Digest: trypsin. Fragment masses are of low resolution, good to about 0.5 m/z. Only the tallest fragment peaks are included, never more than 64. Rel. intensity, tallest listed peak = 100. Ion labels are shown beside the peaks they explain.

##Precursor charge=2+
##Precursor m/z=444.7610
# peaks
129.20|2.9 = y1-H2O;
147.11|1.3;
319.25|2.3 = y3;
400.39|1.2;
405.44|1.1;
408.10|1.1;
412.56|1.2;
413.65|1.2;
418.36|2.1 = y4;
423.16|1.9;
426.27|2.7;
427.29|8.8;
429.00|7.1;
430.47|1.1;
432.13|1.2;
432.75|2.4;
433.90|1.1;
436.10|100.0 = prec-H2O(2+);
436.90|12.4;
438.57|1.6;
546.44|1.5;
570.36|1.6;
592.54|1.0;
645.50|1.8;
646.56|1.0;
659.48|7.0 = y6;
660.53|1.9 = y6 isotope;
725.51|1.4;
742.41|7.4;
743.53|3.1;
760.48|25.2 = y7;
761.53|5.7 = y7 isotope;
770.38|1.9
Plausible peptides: {"KTLQVGDK": "firm, 99%"}
Formula: C38H69N11O13
Calculated monoisotopic mass: 887.5076 Da
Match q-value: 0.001
Measured neutral mass: 887.507 Da